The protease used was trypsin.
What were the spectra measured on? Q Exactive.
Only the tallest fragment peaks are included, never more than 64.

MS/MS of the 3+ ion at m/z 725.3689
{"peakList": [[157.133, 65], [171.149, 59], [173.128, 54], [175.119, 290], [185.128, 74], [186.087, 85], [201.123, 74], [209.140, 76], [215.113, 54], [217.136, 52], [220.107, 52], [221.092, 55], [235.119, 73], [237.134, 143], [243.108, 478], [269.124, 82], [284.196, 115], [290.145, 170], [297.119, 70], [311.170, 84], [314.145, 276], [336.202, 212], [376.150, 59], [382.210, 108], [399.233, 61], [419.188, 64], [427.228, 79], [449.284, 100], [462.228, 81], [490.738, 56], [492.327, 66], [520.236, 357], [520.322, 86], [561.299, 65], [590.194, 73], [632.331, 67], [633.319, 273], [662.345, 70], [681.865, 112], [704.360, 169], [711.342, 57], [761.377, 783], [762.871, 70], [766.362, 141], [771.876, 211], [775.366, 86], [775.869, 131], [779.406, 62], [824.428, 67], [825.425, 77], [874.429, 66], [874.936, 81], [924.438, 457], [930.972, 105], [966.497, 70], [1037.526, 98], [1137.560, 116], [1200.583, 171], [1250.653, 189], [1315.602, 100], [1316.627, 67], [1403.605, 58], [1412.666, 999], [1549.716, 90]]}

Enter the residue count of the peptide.
Number of residues: 20.

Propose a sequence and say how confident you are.
  GGQAIVVHPDYLYGAITEDR (99%)

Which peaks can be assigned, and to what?
1412.666 -> y12; 761.377 -> y7; 243.108 -> b3; 924.438 -> y8; 520.236 -> y4; 175.119 -> y1; 314.145 -> b4; 633.319 -> y5; 336.202 -> internal-VVH; 1250.653 -> b12; 1200.583 -> y10; 290.145 -> y2; 704.360 -> y6; 237.134 -> internal-VH; 766.362 -> y13-H2O++; 775.869 -> y13++ M+1; 1137.560 -> b11; 284.196 -> internal-AIV; 930.972 -> y16++; 1315.602 -> y11; 449.284 -> internal-IVVH; 1037.526 -> y9; 1549.716 -> y13; 775.366 -> y13++; 186.087 -> internal-GQ; 874.936 -> y15++ M+1; 427.228 -> b5; 209.140 -> internal-VH-CO; 185.128 -> internal-AI; 235.119 -> internal-HP; 966.497 -> y17++; 762.871 -> b15-NH3++; 297.119 -> b4-NH3; 874.429 -> y15++; 157.133 -> internal-AI-CO; 419.188 -> y3; 399.233 -> a5; 376.150 -> internal-PDY; 221.092 -> internal-YG; 215.113 -> a3

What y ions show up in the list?
y1, y2, y3, y4, y5, y6, y7, y8, y9, y10, y11, y12, y13, y15, y16 and y17.

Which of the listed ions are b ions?
b3, b4, b5, b11 and b12.

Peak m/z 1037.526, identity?
m/z 1037.526 represents y9, namely the last 9 residues (LYGAITEDR), charge 1+.

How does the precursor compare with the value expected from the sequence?
The calculated value is m/z 725.3674, and the resulting error is +2.1 ppm.